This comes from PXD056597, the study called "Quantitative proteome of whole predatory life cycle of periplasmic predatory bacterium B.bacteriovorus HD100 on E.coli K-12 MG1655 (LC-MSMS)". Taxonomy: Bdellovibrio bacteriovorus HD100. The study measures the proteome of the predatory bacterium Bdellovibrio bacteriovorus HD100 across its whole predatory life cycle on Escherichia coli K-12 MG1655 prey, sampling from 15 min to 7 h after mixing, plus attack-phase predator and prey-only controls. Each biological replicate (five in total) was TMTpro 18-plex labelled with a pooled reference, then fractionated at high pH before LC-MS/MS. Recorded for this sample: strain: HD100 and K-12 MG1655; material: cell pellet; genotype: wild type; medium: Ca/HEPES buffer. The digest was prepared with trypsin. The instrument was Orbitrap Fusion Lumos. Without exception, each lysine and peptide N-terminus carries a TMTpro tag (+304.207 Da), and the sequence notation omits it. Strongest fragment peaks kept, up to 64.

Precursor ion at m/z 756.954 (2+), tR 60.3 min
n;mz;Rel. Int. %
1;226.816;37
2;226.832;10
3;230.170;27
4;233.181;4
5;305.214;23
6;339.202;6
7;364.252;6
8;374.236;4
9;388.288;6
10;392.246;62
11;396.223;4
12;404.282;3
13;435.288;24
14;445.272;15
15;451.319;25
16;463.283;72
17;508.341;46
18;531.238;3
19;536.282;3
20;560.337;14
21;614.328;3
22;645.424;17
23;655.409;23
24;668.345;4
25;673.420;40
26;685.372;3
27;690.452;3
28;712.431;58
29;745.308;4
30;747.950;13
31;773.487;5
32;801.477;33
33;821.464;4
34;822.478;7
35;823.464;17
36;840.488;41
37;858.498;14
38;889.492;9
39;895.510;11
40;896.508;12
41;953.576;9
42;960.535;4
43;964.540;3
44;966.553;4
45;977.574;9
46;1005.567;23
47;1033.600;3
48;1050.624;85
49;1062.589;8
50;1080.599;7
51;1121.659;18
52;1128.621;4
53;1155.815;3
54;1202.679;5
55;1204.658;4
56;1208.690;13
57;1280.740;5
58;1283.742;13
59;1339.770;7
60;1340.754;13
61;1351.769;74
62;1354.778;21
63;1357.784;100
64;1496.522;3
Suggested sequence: SAPIQGFGK
ID confidence: 99%
Modified residues: only the fixed ones; Molecular formula: C57[13C]14H115N13[15N]4O18; Theoretical neutral mass: 1511.8957 Da; Bond coverage: 8 of 8; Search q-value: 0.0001; Protein's organism: Bdellovibrio bacteriovorus
Peaks accounted for: 305.21 cleaved tag, 339.20 int PIQ, 364.25 a1, 392.25 b1, 396.22 int PIQG, 435.29 a2, 445.27 b2-H2O, 451.32 y1, 463.28 b2, 508.34 y2, 560.34 b3, 645.42 a4, 655.41 y3, 673.42 b4, 712.43 y4, 747.95 p-H2O++, 773.49 a5, 801.48 b5, 823.46 y5-NH3, 840.49 y5, 858.50 b6, 953.58 y6, 977.57 a7, 1005.57 b7, 1033.60 y7-NH3, 1050.62 y7, 1062.59 b8, 1121.66 y8